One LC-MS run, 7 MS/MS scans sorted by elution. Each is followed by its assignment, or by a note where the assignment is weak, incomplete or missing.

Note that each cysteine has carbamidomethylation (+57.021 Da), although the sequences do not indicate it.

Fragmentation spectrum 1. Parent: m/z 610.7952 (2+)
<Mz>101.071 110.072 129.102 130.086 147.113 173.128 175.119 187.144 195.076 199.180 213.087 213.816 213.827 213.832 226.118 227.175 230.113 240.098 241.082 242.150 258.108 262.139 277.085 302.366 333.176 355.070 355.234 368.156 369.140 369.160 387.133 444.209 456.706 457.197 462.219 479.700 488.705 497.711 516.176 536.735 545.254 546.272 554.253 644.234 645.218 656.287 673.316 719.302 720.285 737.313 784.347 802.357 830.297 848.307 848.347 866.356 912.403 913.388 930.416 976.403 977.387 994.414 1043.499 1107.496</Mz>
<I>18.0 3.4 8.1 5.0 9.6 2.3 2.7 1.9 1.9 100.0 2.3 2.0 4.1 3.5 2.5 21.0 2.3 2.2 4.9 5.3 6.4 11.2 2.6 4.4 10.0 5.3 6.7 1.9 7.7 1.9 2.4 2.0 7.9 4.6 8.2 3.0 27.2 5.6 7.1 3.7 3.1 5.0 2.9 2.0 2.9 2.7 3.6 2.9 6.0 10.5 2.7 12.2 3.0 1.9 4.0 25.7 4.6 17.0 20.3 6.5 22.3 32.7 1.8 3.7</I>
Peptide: LIQEQM[Oxidation]EADK
Probability correct: 0.99
Other possibilities: none
Peak annotations: a2 at 199.180, y8 at 994.414, y8-H2O²⁺ at 488.705, y7 at 866.356, y8-NH3 at 977.387, b2 at 227.175, y8-CH4SO at 930.416, immonium Q at 101.071, y7-CH4SO at 802.357, y2 at 262.139, y6 at 737.313, y3 at 333.176, y1 at 147.113, y4 at 462.219, y1-H2O at 129.102, b3 at 355.234, y8-H2O at 976.403, internal-QE at 258.108, y6-NH3 at 720.285, y8²⁺ at 497.711, internal-IQ at 242.150, y1-NH3 at 130.086, y7-H2O at 848.347, y9 at 1107.496, y6-CH4SO at 673.316, y5-CH4SO at 545.254, y6-H2O at 719.302, y9²⁺ at 554.253, internal-M[Oxidation]E at 277.085, internal-QE-CO at 230.113, internal-QE-H2O at 240.098, y4-H2O at 444.209, y6²⁺ at 369.160, y9-CH4SO at 1043.499

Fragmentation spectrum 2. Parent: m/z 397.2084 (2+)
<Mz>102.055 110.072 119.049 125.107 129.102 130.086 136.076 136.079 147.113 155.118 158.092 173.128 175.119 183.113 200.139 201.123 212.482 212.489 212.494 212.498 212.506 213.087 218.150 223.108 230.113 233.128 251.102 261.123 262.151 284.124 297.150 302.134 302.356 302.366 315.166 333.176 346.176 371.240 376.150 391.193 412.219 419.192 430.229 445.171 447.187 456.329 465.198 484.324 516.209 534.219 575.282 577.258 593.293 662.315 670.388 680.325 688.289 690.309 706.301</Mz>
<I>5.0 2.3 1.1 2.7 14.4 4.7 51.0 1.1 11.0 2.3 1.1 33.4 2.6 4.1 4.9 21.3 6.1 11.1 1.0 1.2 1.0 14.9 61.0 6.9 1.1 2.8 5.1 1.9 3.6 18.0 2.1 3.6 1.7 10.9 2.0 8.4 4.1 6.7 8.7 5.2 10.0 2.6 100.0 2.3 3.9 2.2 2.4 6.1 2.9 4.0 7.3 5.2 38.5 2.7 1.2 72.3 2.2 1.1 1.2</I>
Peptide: ISYPDAK
Probability correct: 0.98
Other possibilities: none
Peak annotations: y4 at 430.229, y6 at 680.325, y2 at 218.150, immonium Y at 136.076, y5 at 593.293, a2 at 173.128, b2 at 201.123, internal-PDA at 284.124, internal-PD at 213.087, y1-H2O at 129.102, y1 at 147.113, y4-H2O at 412.219, internal-YPD at 376.150, y3 at 333.176, y5-H2O at 575.282, internal-SY-CO at 223.108, internal-SY at 251.102, y2-H2O at 200.139, y1-NH3 at 130.086, b2-H2O at 183.113, b3-H2O at 346.176, internal-YPDA at 447.187, internal-YP-CO at 233.128, y6-H2O at 662.315, y5²⁺ at 297.150, y3-H2O at 315.166, internal-YP at 261.123

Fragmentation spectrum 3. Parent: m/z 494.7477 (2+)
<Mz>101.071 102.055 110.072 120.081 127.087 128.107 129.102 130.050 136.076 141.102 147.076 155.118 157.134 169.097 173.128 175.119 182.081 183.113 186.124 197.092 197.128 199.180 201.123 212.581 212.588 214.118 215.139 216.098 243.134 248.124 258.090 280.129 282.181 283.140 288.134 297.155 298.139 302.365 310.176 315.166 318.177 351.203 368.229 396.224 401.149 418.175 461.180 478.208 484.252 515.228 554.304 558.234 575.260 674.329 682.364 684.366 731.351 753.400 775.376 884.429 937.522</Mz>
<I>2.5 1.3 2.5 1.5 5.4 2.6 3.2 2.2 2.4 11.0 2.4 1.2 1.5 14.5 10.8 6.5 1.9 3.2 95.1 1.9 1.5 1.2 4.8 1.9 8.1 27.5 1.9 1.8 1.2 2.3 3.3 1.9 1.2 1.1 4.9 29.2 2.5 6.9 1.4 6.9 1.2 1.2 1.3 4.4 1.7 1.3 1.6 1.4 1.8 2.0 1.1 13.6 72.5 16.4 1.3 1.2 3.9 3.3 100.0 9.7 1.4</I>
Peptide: unidentified

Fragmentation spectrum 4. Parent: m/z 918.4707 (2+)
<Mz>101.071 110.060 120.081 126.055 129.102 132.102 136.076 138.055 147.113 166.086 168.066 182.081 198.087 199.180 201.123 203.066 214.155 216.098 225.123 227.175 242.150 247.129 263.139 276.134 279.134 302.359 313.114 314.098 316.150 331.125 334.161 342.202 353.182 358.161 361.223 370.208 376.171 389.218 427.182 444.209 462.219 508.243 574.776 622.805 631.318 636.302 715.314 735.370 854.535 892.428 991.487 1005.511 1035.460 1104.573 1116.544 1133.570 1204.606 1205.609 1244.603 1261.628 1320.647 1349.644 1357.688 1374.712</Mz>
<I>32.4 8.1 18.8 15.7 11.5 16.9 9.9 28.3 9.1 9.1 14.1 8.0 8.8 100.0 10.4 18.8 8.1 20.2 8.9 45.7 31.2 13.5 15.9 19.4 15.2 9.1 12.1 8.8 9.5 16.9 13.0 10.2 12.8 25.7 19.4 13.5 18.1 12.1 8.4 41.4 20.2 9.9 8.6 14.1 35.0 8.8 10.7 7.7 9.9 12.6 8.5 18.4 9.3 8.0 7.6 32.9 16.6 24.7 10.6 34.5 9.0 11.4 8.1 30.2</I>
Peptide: LISTTSELQQVQTEMK
Probability correct: 0.90
Other possibilities: none
Peak annotations: a2 at 199.180, b2 at 227.175, immonium Q at 101.071, y1-H2O at 129.102, y4 at 508.243, y1 at 147.113, y11 at 1320.647, y5 at 636.302, y8 at 991.487, y9 at 1104.573, y6 at 735.370

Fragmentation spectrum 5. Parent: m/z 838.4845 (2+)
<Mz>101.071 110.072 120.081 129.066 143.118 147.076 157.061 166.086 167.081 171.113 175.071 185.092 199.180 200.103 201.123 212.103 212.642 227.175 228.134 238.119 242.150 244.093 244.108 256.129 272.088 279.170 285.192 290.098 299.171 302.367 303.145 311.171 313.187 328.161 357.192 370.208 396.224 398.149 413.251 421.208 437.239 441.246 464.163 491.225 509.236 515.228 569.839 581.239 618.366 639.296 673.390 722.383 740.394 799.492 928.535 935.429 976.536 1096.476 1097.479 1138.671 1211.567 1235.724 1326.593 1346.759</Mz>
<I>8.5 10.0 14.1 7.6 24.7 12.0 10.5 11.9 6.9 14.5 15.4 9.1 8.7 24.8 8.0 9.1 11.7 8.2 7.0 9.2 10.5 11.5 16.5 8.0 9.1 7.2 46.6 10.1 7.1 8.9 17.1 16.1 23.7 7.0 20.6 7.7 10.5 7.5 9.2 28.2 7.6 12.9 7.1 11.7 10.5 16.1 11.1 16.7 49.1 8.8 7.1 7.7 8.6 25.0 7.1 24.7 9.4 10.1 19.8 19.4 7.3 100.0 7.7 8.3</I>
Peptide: AAGIQPPIEPITVELK
Probability correct: 0.90
Other possibilities: none
Peak annotations: y11 at 1235.724, y11²⁺ at 618.366, a4 at 285.192, y7 at 799.492, b3 at 200.103, b4 at 313.187, y10 at 1138.671, b5 at 441.246, y10²⁺ at 569.839, internal-GIQP at 396.224, internal-AGI at 242.150, a5 at 413.251, immonium Q at 101.071, y12-NH3 at 1346.759, internal-AGIQ at 370.208, internal-PPIE at 437.239, y12-H2O²⁺ at 673.390, internal-GIQ at 299.171, y8 at 928.535

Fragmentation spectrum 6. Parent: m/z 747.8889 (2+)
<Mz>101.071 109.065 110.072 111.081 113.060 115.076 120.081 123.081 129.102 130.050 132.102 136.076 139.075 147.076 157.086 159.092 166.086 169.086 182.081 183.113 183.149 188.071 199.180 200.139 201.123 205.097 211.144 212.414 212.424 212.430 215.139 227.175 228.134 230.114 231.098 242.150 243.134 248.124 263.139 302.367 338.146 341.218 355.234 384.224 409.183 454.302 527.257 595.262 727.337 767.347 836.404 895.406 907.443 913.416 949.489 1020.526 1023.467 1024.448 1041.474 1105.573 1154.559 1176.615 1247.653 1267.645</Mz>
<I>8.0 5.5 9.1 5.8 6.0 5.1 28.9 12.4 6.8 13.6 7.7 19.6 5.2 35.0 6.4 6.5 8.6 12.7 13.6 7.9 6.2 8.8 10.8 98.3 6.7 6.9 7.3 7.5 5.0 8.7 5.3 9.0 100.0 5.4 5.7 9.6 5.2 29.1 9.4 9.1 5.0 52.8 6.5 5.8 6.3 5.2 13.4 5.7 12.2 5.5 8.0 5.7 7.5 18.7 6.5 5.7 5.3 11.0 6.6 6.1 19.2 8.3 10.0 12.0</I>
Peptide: none found

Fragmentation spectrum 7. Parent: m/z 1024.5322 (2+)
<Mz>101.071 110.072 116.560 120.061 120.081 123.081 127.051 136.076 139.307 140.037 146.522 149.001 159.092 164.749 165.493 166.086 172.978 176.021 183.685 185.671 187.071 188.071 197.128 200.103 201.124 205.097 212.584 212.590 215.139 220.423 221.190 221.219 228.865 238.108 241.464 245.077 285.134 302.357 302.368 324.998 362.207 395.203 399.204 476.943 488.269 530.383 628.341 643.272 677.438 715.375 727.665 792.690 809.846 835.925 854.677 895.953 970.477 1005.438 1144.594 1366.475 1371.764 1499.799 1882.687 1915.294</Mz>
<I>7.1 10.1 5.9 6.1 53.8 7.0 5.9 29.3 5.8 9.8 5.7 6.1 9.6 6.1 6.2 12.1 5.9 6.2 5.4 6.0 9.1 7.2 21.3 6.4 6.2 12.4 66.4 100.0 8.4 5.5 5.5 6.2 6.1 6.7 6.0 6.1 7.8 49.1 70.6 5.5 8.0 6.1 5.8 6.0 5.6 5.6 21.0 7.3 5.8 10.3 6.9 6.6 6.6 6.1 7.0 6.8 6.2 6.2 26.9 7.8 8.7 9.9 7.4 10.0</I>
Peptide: no peptide assigned

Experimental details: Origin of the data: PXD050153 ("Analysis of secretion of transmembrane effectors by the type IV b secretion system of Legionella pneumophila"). In terms of species, the sample is from Legionella pneumophila. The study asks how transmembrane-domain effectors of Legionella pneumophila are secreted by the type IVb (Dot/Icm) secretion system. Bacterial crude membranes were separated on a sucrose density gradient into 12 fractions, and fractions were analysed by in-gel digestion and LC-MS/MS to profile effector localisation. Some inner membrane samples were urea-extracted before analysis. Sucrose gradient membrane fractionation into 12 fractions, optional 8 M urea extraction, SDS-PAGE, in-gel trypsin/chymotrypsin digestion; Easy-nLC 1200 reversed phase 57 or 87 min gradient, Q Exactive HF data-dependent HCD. Protein cleavage by trypsin. Fragmentation | HCD.